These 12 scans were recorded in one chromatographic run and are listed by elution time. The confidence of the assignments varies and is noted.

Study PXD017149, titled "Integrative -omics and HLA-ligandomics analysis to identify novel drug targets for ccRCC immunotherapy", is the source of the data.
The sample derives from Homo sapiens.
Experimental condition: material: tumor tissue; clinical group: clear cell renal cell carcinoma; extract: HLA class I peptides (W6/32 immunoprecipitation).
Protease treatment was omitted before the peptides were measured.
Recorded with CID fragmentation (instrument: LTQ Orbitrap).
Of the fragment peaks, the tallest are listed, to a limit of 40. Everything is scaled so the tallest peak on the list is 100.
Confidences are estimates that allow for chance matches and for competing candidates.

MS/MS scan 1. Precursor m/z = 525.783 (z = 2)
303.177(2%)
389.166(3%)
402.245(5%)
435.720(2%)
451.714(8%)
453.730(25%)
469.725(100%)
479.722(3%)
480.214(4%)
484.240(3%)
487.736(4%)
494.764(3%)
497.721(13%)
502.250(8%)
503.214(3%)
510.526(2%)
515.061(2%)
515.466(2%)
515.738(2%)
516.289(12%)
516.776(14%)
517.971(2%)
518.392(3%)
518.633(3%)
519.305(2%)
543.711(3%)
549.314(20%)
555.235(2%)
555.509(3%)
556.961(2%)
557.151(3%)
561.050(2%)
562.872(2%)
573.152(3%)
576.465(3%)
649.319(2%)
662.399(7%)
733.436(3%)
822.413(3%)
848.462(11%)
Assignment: TTDAIFVQR (confidence 0.99)
PTMs: none
Formula: C46H75N13O15
Backbone bonds with an ion: 6 of 8
Protein: Plasminogen activator inhibitor 1 (SERPINE1, P05121)
Neutral mass: 1049.551 Da
Peak assignments:
303.177(2%) y2
389.166(3%) b4
402.245(5%) y3
435.720(2%) unassigned
451.714(8%) unassigned
453.730(25%) unassigned
469.725(100%) unassigned
479.722(3%) unassigned
480.214(4%) unassigned
484.240(3%) b5-H2O
487.736(4%) unassigned
494.764(3%) unassigned
497.721(13%) unassigned
502.250(8%) b5
503.214(3%) unassigned
510.526(2%) unassigned
515.061(2%) unassigned
515.466(2%) unassigned
515.738(2%) unassigned
516.289(12%) unassigned
516.776(14%) precursor-H2O++
517.971(2%) unassigned
518.392(3%) unassigned
518.633(3%) unassigned
519.305(2%) unassigned
543.711(3%) unassigned
549.314(20%) y4
555.235(2%) unassigned
555.509(3%) unassigned
556.961(2%) unassigned
557.151(3%) unassigned
561.050(2%) unassigned
562.872(2%) unassigned
573.152(3%) unassigned
576.465(3%) unassigned
649.319(2%) b6
662.399(7%) y5
733.436(3%) y6
822.413(3%) unassigned
848.462(11%) y7

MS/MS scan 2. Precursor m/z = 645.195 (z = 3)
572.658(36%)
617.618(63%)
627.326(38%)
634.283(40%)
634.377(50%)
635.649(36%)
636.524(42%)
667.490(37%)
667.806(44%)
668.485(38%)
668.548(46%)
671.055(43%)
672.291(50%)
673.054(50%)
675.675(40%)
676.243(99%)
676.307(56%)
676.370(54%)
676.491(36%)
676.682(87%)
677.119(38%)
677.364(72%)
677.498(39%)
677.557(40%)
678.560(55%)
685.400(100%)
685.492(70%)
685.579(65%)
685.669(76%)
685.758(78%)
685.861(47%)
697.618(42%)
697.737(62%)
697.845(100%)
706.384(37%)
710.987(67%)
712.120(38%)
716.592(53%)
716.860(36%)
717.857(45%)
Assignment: none found
Neutral mass: 1932.563 Da

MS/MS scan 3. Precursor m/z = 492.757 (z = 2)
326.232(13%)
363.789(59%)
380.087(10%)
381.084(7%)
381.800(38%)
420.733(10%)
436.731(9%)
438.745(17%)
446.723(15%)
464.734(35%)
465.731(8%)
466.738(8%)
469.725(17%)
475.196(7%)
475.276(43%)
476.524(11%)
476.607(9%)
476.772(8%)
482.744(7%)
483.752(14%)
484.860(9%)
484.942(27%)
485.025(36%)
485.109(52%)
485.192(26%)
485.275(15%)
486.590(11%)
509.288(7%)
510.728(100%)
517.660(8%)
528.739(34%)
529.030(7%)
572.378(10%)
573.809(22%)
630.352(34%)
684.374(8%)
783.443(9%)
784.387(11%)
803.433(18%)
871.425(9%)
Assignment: ISKLMTEY (confidence 0.70)
Neutral mass: 983.499 Da
Peak assignments:
326.232(13%) unassigned
363.789(59%) unassigned
380.087(10%) unassigned
381.084(7%) unassigned
381.800(38%) unassigned
420.733(10%) unassigned
436.731(9%) unassigned
438.745(17%) unassigned
446.723(15%) unassigned
464.734(35%) unassigned
465.731(8%) unassigned
466.738(8%) unassigned
469.725(17%) unassigned
475.196(7%) unassigned
475.276(43%) unassigned
476.524(11%) unassigned
476.607(9%) unassigned
476.772(8%) unassigned
482.744(7%) unassigned
483.752(14%) precursor-H2O++
484.860(9%) unassigned
484.942(27%) unassigned
485.025(36%) unassigned
485.109(52%) unassigned
485.192(26%) unassigned
485.275(15%) unassigned
486.590(11%) unassigned
509.288(7%) unassigned
510.728(100%) unassigned
517.660(8%) unassigned
528.739(34%) unassigned
529.030(7%) unassigned
572.378(10%) unassigned
573.809(22%) unassigned
630.352(34%) unassigned
684.374(8%) unassigned
783.443(9%) unassigned
784.387(11%) y6
803.433(18%) b7
871.425(9%) y7

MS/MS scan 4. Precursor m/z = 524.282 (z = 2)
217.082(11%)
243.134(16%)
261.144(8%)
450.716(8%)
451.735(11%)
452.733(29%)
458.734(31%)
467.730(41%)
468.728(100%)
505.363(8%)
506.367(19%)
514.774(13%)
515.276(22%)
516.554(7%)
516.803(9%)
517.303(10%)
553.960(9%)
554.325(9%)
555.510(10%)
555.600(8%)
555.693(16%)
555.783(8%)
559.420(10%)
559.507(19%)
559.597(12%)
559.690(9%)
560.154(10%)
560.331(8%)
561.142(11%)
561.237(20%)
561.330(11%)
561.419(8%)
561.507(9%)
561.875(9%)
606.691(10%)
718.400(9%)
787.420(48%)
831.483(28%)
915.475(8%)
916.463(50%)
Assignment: SELKETVEL (confidence 0.99)
PTMs: none
Formula: C45H78N10O18
Backbone bonds with an ion: 4 of 8
Protein: Golgin subfamily A member 2 (GOLGA2, Q08379)
Neutral mass: 1046.549 Da
Peak assignments:
217.082(11%) b2
243.134(16%) y2-H2O
261.144(8%) y2
450.716(8%) unassigned
451.735(11%) unassigned
452.733(29%) unassigned
458.734(31%) b8++
467.730(41%) unassigned
468.728(100%) unassigned
505.363(8%) unassigned
506.367(19%) unassigned
514.774(13%) unassigned
515.276(22%) precursor-H2O++
516.554(7%) unassigned
516.803(9%) unassigned
517.303(10%) unassigned
553.960(9%) unassigned
554.325(9%) unassigned
555.510(10%) unassigned
555.600(8%) unassigned
555.693(16%) unassigned
555.783(8%) unassigned
559.420(10%) unassigned
559.507(19%) unassigned
559.597(12%) unassigned
559.690(9%) unassigned
560.154(10%) unassigned
560.331(8%) unassigned
561.142(11%) unassigned
561.237(20%) unassigned
561.330(11%) unassigned
561.419(8%) unassigned
561.507(9%) unassigned
561.875(9%) unassigned
606.691(10%) unassigned
718.400(9%) y6
787.420(48%) b7
831.483(28%) y7
915.475(8%) unassigned
916.463(50%) b8

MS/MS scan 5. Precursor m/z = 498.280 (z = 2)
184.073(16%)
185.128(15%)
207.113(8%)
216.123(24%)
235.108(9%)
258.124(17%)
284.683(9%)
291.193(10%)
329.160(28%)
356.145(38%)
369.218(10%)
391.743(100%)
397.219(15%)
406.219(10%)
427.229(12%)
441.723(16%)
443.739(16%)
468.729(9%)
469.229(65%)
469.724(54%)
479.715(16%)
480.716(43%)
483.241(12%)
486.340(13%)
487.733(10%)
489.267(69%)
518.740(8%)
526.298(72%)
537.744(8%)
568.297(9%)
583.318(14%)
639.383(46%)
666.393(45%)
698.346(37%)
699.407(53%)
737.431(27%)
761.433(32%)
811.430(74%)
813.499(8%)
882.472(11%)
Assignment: IAIDSVHQL (confidence 0.99)
PTMs: none
Formula: C44H74N12O14
Backbone bonds with an ion: 5 of 8
Protein: Serine/threonine-protein kinase MRCK alpha (CDC42BPA, Q5VT25)
Neutral mass: 994.545 Da
Peak assignments:
184.073(16%) unassigned
185.128(15%) b2
207.113(8%) unassigned
216.123(24%) unassigned
235.108(9%) unassigned
258.124(17%) unassigned
284.683(9%) unassigned
291.193(10%) unassigned
329.160(28%) unassigned
356.145(38%) unassigned
369.218(10%) unassigned
391.743(100%) unassigned
397.219(15%) y3
406.219(10%) y7++
427.229(12%) unassigned
441.723(16%) unassigned
443.739(16%) unassigned
468.729(9%) unassigned
469.229(65%) unassigned
469.724(54%) unassigned
479.715(16%) unassigned
480.716(43%) unassigned
483.241(12%) unassigned
486.340(13%) unassigned
487.733(10%) unassigned
489.267(69%) unassigned
518.740(8%) unassigned
526.298(72%) unassigned
537.744(8%) unassigned
568.297(9%) unassigned
583.318(14%) y5
639.383(46%) unassigned
666.393(45%) unassigned
698.346(37%) y6
699.407(53%) unassigned
737.431(27%) unassigned
761.433(32%) unassigned
811.430(74%) y7
813.499(8%) unassigned
882.472(11%) y8

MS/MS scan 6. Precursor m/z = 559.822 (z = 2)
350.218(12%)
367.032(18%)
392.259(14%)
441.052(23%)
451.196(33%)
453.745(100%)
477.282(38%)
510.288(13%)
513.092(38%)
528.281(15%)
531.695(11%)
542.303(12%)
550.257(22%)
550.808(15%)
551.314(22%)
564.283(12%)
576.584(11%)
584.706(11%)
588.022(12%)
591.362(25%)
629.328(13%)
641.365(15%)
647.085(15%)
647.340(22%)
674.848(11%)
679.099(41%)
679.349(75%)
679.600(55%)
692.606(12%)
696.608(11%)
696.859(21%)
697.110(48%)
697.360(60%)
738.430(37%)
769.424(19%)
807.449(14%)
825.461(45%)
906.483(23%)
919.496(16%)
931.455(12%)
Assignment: VLHQIFSKF (confidence 0.99)
PTMs: none
Formula: C55H83N13O12
Backbone bonds with an ion: 8 of 8
Neutral mass: 1117.629 Da
Peak assignments:
350.218(12%) b3
367.032(18%) unassigned
392.259(14%) unassigned
441.052(23%) unassigned
451.196(33%) unassigned
453.745(100%) y7++
477.282(38%) b8++
510.288(13%) y8++
513.092(38%) unassigned
528.281(15%) y4
531.695(11%) unassigned
542.303(12%) unassigned
550.257(22%) unassigned
550.808(15%) unassigned
551.314(22%) unassigned
564.283(12%) unassigned
576.584(11%) unassigned
584.706(11%) unassigned
588.022(12%) unassigned
591.362(25%) b5
629.328(13%) unassigned
641.365(15%) y5
647.085(15%) unassigned
647.340(22%) unassigned
674.848(11%) unassigned
679.099(41%) unassigned
679.349(75%) unassigned
679.600(55%) unassigned
692.606(12%) unassigned
696.608(11%) unassigned
696.859(21%) unassigned
697.110(48%) unassigned
697.360(60%) unassigned
738.430(37%) b6
769.424(19%) y6
807.449(14%) b7-H2O
825.461(45%) b7
906.483(23%) y7
919.496(16%) unassigned
931.455(12%) unassigned

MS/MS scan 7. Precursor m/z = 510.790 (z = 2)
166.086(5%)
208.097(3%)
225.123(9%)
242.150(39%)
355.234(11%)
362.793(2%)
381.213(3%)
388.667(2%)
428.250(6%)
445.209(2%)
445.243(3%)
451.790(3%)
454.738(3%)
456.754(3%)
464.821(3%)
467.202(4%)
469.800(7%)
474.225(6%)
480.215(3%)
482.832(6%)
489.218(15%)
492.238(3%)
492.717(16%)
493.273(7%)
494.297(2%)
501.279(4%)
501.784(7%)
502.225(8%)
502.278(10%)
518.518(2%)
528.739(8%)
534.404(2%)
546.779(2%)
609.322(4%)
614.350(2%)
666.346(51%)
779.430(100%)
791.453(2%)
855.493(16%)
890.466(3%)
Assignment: LQIGVKSEF (confidence 0.99)
PTMs: none
Formula: C47H77N11O14
Backbone bonds with an ion: 4 of 8
Protein: AP-2 complex subunit alpha-1 (AP2A1, O95782)
Neutral mass: 1019.565 Da
Peak assignments:
166.086(5%) y1
208.097(3%) unassigned
225.123(9%) b2-NH3
242.150(39%) b2
355.234(11%) b3
362.793(2%) unassigned
381.213(3%) y7-H2O++
388.667(2%) unassigned
428.250(6%) b8++
445.209(2%) unassigned
445.243(3%) y8-H2O++
451.790(3%) unassigned
454.738(3%) unassigned
456.754(3%) unassigned
464.821(3%) unassigned
467.202(4%) unassigned
469.800(7%) unassigned
474.225(6%) unassigned
480.215(3%) unassigned
482.832(6%) unassigned
489.218(15%) unassigned
492.238(3%) unassigned
492.717(16%) unassigned
493.273(7%) unassigned
494.297(2%) b5-NH3
501.279(4%) unassigned
501.784(7%) precursor-H2O++
502.225(8%) unassigned
502.278(10%) precursor-NH3++
518.518(2%) unassigned
528.739(8%) unassigned
534.404(2%) unassigned
546.779(2%) unassigned
609.322(4%) y5
614.350(2%) unassigned
666.346(51%) y6
779.430(100%) y7
791.453(2%) unassigned
855.493(16%) b8
890.466(3%) y8-NH3

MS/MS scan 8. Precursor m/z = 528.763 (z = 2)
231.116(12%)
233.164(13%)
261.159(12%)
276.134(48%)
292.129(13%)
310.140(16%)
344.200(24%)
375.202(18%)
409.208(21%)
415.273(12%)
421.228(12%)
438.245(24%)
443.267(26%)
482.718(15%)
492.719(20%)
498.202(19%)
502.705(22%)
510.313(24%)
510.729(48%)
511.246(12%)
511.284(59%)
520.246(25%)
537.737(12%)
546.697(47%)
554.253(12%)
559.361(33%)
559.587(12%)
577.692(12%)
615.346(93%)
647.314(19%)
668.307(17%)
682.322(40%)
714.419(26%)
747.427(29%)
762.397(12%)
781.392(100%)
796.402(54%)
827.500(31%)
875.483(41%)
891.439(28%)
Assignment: FQVAKGMEF (confidence 0.98)
PTMs: none
Formula: C49H73N11O13S
Backbone bonds with an ion: 4 of 8
Protein: Vascular endothelial growth factor receptor 2 (KDR, P35968)
Neutral mass: 1055.511 Da
Peak assignments:
231.116(12%) unassigned
233.164(13%) unassigned
261.159(12%) unassigned
276.134(48%) b2
292.129(13%) unassigned
310.140(16%) unassigned
344.200(24%) unassigned
375.202(18%) b3
409.208(21%) unassigned
415.273(12%) unassigned
421.228(12%) unassigned
438.245(24%) unassigned
443.267(26%) unassigned
482.718(15%) unassigned
492.719(20%) unassigned
498.202(19%) unassigned
502.705(22%) unassigned
510.313(24%) unassigned
510.729(48%) unassigned
511.246(12%) unassigned
511.284(59%) unassigned
520.246(25%) precursor-NH3++
537.737(12%) unassigned
546.697(47%) unassigned
554.253(12%) unassigned
559.361(33%) unassigned
559.587(12%) unassigned
577.692(12%) unassigned
615.346(93%) unassigned
647.314(19%) unassigned
668.307(17%) unassigned
682.322(40%) y6
714.419(26%) unassigned
747.427(29%) unassigned
762.397(12%) b7
781.392(100%) y7
796.402(54%) unassigned
827.500(31%) unassigned
875.483(41%) unassigned
891.439(28%) b8
Further peaks fit a co-eluting peptide: FLKVAGMQY [z=2] - b2 261.159, y2 310.140, y4 498.202, b5 559.361, y6 668.307, y7 796.402, b8 875.483

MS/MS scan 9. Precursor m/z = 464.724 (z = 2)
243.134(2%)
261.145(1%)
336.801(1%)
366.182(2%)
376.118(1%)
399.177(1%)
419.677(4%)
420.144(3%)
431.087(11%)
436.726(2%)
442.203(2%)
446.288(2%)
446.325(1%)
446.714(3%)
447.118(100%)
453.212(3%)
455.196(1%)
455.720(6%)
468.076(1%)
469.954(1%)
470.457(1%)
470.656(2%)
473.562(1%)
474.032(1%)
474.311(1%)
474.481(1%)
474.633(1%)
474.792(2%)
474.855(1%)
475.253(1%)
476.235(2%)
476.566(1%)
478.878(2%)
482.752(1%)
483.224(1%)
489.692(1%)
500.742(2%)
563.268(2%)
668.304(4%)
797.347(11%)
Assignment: FAFSSQEL (confidence 0.95)
PTMs: none
Formula: C43H61N9O14
Backbone bonds with an ion: 4 of 7
Protein: mRNA decay activator protein ZFP36L1 (ZFP36L1, Q07352)
Neutral mass: 927.433 Da
Peak assignments:
243.134(2%) y2-H2O
261.145(1%) y2
336.801(1%) unassigned
366.182(2%) b3
376.118(1%) unassigned
399.177(1%) unassigned
419.677(4%) unassigned
420.144(3%) unassigned
431.087(11%) unassigned
436.726(2%) unassigned
442.203(2%) unassigned
446.288(2%) unassigned
446.325(1%) unassigned
446.714(3%) unassigned
447.118(100%) unassigned
453.212(3%) b4
455.196(1%) unassigned
455.720(6%) precursor-H2O++
468.076(1%) unassigned
469.954(1%) unassigned
470.457(1%) unassigned
470.656(2%) unassigned
473.562(1%) unassigned
474.032(1%) unassigned
474.311(1%) unassigned
474.481(1%) unassigned
474.633(1%) unassigned
474.792(2%) unassigned
474.855(1%) unassigned
475.253(1%) unassigned
476.235(2%) y4
476.566(1%) unassigned
478.878(2%) unassigned
482.752(1%) unassigned
483.224(1%) unassigned
489.692(1%) unassigned
500.742(2%) unassigned
563.268(2%) y5
668.304(4%) b6
797.347(11%) b7

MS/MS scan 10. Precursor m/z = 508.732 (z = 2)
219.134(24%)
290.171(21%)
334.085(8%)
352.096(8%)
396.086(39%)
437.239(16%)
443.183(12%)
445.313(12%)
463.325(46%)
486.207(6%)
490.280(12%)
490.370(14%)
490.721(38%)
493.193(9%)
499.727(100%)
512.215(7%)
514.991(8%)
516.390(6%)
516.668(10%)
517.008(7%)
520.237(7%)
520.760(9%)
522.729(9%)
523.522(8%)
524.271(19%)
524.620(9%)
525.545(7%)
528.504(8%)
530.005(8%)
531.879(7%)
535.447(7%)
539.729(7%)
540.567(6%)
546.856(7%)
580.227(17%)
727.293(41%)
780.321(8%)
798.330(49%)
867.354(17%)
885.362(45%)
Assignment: FEDTSFASL (confidence 0.99)
PTMs: none
Formula: C46H65N9O17
Backbone bonds with an ion: 5 of 8
Protein: ATP-dependent RNA helicase DDX18 (DDX18, Q9NVP1)
Neutral mass: 1015.449 Da
Peak assignments:
219.134(24%) y2
290.171(21%) y3
334.085(8%) unassigned
352.096(8%) unassigned
396.086(39%) unassigned
437.239(16%) y4
443.183(12%) unassigned
445.313(12%) unassigned
463.325(46%) unassigned
486.207(6%) unassigned
490.280(12%) unassigned
490.370(14%) unassigned
490.721(38%) unassigned
493.193(9%) b4
499.727(100%) precursor-H2O++
512.215(7%) unassigned
514.991(8%) unassigned
516.390(6%) unassigned
516.668(10%) unassigned
517.008(7%) unassigned
520.237(7%) unassigned
520.760(9%) unassigned
522.729(9%) unassigned
523.522(8%) unassigned
524.271(19%) y5
524.620(9%) unassigned
525.545(7%) unassigned
528.504(8%) unassigned
530.005(8%) unassigned
531.879(7%) unassigned
535.447(7%) unassigned
539.729(7%) unassigned
540.567(6%) unassigned
546.856(7%) unassigned
580.227(17%) b5
727.293(41%) b6
780.321(8%) b7-H2O
798.330(49%) b7
867.354(17%) b8-H2O
885.362(45%) b8

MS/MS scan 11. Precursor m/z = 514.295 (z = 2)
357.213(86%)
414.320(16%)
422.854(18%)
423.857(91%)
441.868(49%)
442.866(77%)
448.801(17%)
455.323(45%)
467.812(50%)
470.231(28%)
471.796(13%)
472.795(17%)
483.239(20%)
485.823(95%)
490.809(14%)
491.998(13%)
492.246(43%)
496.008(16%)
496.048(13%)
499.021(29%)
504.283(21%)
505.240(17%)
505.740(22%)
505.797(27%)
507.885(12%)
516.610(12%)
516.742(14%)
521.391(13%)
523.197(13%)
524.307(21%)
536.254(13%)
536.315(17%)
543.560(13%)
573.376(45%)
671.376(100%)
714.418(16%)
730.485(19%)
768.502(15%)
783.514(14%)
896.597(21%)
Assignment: AELPIFPQL (confidence 0.65)
Neutral mass: 1026.575 Da
Peak assignments:
357.213(86%) y3
414.320(16%) unassigned
422.854(18%) unassigned
423.857(91%) unassigned
441.868(49%) unassigned
442.866(77%) unassigned
448.801(17%) unassigned
455.323(45%) unassigned
467.812(50%) unassigned
470.231(28%) unassigned
471.796(13%) unassigned
472.795(17%) unassigned
483.239(20%) unassigned
485.823(95%) unassigned
490.809(14%) unassigned
491.998(13%) unassigned
492.246(43%) unassigned
496.008(16%) unassigned
496.048(13%) unassigned
499.021(29%) unassigned
504.283(21%) y4
505.240(17%) unassigned
505.740(22%) unassigned
505.797(27%) unassigned
507.885(12%) unassigned
516.610(12%) unassigned
516.742(14%) unassigned
521.391(13%) unassigned
523.197(13%) unassigned
524.307(21%) b5
536.254(13%) unassigned
536.315(17%) unassigned
543.560(13%) unassigned
573.376(45%) unassigned
671.376(100%) b6
714.418(16%) y6
730.485(19%) unassigned
768.502(15%) unassigned
783.514(14%) unassigned
896.597(21%) unassigned

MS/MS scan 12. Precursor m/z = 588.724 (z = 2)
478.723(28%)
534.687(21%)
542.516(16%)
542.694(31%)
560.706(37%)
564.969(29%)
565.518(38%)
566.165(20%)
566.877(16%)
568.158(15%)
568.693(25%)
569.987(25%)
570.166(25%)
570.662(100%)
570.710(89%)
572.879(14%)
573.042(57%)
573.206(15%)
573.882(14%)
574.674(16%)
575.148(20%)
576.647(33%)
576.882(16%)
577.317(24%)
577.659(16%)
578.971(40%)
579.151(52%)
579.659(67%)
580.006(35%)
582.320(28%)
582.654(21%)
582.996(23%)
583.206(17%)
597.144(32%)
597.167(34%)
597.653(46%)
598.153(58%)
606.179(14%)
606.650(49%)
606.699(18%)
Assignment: none found
Neutral mass: 1175.433 Da